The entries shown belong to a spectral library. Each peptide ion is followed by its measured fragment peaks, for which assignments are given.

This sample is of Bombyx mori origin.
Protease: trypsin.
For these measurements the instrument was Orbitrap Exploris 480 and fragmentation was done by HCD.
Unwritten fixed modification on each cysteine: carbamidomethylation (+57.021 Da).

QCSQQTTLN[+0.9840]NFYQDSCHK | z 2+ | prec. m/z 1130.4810
216.100 208 int SQ
230.115 58 int QT
240.100 56
244.076 58
257.127 82 int QQ
266.163 95 y2-H2O
268.094 68
271.087 77 b2-H2O
272.072 316 b2-NH3
284.174 201 y2
289.099 260 b2
327.133 96
344.159 92 int SQQ
358.121 175 b3-H2O
359.103 103 b3-NH3
376.131 234 b3
393.158 54
444.204 134 y3
469.152 125
486.180 157 b4-H2O
487.165 190 b4-NH3
504.192 192 b4
531.239 389 y4
614.238 114 b5-H2O
615.224 259 b5-NH3
632.250 68 b5
646.266 288 y5
698.263 107
699.253 60
715.288 66 b6-H2O
716.274 150 b6-NH3
756.316 69 y6-H2O
757.302 117 y6-NH3
774.326 216 y6
781.301 119
782.289 54
798.327 54
799.312 138
816.337 81 b7-H2O
912.399 69
929.420 79 b8-H2O
937.391 269 y7
1044.448 95 b9-H2O
1084.460 262 y8
1112.972 82
1121.484 151 precursor-H2O++
1122.459 94
1181.480 96 y9-NH3
1185.446 59
1198.505 573 y9
1295.518 114 y10-H2O
1296.516 140 y10-NH3
1313.532 999 y10
1409.603 60
1426.619 337 y11
1510.652 63
1527.667 358 y12
1610.710 64 y13-H2O
1611.689 84 y13-NH3
1628.716 319 y13
1739.759 139 y14-NH3
1740.730 92
1756.782 64 y14
1971.862 68 y16
Confidence: 98%

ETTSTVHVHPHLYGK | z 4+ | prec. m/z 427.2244
158.081 107
161.093 413
165.104 99
166.062 234
167.082 235
171.078 185
173.130 284
185.093 690
186.125 168 y2-H2O
189.089 260
195.077 274
203.105 142 a2
204.136 542 y2
207.126 217
209.141 309
213.088 209 b2-H2O
220.111 103
235.120 663
237.136 547
246.159 85
247.109 999
249.162 105
251.151 107
260.199 217
265.121 227
272.127 98
275.104 102
290.659 111
299.141 119
301.116 146
309.177 202 y5++
331.236 224
338.185 158 int TVH
348.207 122 int PHL
354.169 133
356.186 227
357.703 488 y6++
361.199 108
363.203 104 y9+++
367.200 473 y3
374.198 91 int HVH
417.725 99 y7-NH3++
425.218 160 int STVH
446.263 220
480.285 380 y4
487.151 134
504.175 115
524.289 150
543.280 174
544.297 426 y9++
558.282 93
560.308 346
561.300 244
586.302 105
593.833 163 y10++
617.346 306 y5
644.358 98 y11++
661.348 140 b12-H2O++
687.877 101 y12++
714.398 658 y6
723.369 92
833.446 141
851.457 249 y7
950.531 152 y8
Confidence: 99%